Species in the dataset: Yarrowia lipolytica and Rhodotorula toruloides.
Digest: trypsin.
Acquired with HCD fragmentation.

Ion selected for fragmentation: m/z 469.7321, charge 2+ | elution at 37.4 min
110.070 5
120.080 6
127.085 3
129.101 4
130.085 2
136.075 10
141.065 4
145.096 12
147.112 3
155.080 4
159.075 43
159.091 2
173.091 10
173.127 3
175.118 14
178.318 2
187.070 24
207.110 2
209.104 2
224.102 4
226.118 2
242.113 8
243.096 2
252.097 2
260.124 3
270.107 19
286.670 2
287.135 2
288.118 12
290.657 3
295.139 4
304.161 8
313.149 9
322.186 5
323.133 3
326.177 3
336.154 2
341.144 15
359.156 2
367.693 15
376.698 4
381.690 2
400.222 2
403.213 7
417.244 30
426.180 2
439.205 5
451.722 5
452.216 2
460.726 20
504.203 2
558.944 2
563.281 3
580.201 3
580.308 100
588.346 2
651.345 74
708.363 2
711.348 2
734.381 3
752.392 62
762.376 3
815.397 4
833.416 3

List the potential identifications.
DATAYLER
Conf.: 0.99

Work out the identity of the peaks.
136.075 [imm. Y], 145.096 [internal AT-CO], 155.080 [internal AT-H2O], 159.075 [a2], 173.091 [internal AT], 175.118 [y1], 187.070 [b2], 260.124 [a3], 270.107 [b3-H2O], 287.135 [y2-NH3], 288.118 [b3], 290.657 [y4++], 304.161 [y2], 326.177 [y5++], 336.154 [internal TAY], 341.144 [b4-H2O], 359.156 [b4], 367.693 [y6-H2O++], 376.698 [y6++], 400.222 [y3-NH3], 403.213 [y7-H2O++], 417.244 [y3], 460.726 [precursor-H2O++], 504.203 [b5-H2O], 563.281 [y4-NH3], 580.308 [y4], 651.345 [y5], 734.381 [y6-H2O], 752.392 [y6]

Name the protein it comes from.
Uncharacterized protein (AAT19DRAFT_11480, A0A2S9ZWX4, Rhodotorula toruloides), residues 110 to 117; the same sequence is also encoded elsewhere (other genes: 1).

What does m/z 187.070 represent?
The peak at m/z 187.070 is the ion b2, which here means the first 2 residues (DA), charge 1+.

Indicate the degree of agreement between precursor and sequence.
The theoretical value, m/z 469.7325, yields a relative error of -0.9 ppm.

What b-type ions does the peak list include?
b2, b3 and b4.